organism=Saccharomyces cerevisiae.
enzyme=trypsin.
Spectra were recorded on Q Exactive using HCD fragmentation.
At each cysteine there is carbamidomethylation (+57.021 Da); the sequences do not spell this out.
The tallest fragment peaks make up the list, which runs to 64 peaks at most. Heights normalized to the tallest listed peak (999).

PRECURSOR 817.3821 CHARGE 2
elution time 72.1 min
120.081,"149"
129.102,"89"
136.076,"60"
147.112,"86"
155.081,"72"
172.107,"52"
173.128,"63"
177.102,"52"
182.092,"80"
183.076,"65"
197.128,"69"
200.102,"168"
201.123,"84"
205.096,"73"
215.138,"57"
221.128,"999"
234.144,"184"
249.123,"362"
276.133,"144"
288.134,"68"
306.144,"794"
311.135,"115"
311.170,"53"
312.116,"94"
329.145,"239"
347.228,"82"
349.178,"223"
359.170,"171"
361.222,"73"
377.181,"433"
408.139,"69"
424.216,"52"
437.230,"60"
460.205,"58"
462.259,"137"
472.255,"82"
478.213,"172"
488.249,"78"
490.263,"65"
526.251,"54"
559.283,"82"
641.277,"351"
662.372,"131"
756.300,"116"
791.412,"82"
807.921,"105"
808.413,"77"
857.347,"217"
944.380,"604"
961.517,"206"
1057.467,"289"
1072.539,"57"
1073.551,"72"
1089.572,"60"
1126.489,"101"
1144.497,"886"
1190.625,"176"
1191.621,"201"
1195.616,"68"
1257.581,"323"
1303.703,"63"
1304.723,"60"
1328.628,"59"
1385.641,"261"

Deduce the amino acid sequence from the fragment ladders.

Converting the precursor at m/z 817.3821 (2+) to neutral mass gives 1632.750 Da.

y series read C-terminus first; origin at water plus a proton (19.018):
y1 147.112: +128.094 = K
y2 234.144: +87.032 = S
y4 478.213: +244.069 = a gap, perhaps D + E, or M(+15.99) + P
y5 641.277: +163.064 = Y
y6 756.300: +115.023 = D
y7 857.347: +101.047 = T
y8 944.380: +87.033 = S
y9 1057.467: +113.087 = L/I
y10 1144.497: +87.030 = S
y11 1257.581: +113.084 = L/I
y12 1328.628: +71.047 = A
y13 1385.641: +57.013 = G
Difference between MH+ and the last y ion: 248.12 = a gap, perhaps F + T

From a start of one proton (1.007), the b ions read from the N-terminal end:
b2 249.123: +248.116 = a gap, perhaps F + T
b3 306.144: +57.021 = G
b4 377.181: +71.037 = A
b5 490.263: +113.082 = L/I

Together the steps give (248.116 Da)GALSLSTDY(244.069 Da)SK, with each open stretch written as its mass. L is written for L/I.

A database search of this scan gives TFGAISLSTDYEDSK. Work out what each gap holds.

248.116 = TF (calculated 248.116)
244.069 = ED (calculated 244.070)
Its calculated mass is 1632.752 Da, and the precursor gives 1632.750.

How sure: almost certain, 99%
Interpreted peaks: 147.112 y1 +K, 234.144 y2 +S, 478.213 y4 +ED, 641.277 y5 +Y, 756.300 y6 +D, 857.347 y7 +T, 944.380 y8 +S, 1057.467 y9 +L, 1144.497 y10 +S, 1257.581 y11 +I, 1328.628 y12 +A, 1385.641 y13 +G, 249.123 b2 +TF, 306.144 b3 +G, 377.181 b4 +A, 490.263 b5 +I, 129.102 y1-H2O, 460.205 y4-H2O, 1126.489 y10-H2O, 288.134 b3-H2O, 359.170 b4-H2O, 472.255 b5-H2O, 559.283 b6-H2O, 221.128 a2, 173.128 internal-IS-CO, 177.102 internal-FG-CO, 201.123 internal-IS, 205.096 internal-FG, 276.133 internal-FGA, 408.139 internal-DYE, 120.081 imm(F), 136.076 imm(Y)